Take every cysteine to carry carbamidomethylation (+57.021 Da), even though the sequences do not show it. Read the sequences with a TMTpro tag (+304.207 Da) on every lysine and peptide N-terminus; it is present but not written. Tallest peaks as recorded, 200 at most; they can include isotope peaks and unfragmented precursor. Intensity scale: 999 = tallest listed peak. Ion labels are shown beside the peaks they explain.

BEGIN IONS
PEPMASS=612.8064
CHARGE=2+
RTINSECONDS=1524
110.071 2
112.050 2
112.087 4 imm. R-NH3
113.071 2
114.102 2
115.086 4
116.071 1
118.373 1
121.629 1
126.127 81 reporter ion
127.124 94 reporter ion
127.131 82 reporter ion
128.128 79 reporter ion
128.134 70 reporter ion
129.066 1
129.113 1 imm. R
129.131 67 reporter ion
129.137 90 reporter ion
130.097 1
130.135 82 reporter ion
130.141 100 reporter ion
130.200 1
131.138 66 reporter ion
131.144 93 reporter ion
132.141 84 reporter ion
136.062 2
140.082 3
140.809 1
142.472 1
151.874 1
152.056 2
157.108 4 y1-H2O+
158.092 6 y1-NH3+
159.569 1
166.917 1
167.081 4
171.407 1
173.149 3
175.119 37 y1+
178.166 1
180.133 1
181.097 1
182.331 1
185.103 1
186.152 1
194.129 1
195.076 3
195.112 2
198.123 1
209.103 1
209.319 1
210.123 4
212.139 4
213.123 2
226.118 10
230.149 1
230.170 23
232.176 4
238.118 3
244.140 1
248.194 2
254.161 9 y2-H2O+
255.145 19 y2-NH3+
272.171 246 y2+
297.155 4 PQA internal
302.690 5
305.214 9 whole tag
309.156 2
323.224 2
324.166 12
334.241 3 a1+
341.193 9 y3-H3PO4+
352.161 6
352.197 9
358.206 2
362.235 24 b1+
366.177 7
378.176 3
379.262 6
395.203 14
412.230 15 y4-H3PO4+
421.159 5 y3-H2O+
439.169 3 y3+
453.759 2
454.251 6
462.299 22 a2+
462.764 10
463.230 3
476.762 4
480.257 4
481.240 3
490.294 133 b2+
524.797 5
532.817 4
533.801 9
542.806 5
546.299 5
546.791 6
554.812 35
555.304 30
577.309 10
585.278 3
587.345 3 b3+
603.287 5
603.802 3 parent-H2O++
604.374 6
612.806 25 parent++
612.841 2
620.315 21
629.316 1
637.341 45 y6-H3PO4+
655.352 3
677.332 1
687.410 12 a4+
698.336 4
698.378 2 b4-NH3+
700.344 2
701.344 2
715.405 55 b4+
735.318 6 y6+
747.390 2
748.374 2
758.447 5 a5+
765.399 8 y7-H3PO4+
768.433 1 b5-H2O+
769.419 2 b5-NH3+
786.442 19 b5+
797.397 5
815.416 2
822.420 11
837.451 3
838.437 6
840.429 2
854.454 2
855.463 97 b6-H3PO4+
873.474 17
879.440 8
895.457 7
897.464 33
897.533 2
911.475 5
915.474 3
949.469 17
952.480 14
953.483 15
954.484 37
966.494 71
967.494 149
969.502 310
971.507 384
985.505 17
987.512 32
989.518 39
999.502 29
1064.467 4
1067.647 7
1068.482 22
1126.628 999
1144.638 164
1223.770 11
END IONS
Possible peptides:
- GQPQAS[Phospho]PR (confidence 99%)
Modifications: phosphorylation on S6 | Chemical formula: C42[13C]7H83N14[15N]2O18P | Mass error: -0.2 ppm | Share of listed intensity explained: 39% | Taxon: Mus musculus | Observed mass: 1223.598 Da

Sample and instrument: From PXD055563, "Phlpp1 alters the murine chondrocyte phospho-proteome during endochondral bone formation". Sample: Mus musculus. Sample details: material: chondrocytes; extract: phosphopeptide enriched (Fe-NTA); fraction: 11. The protease used was trypsin. Acquisition instrument: Orbitrap Fusion Lumos.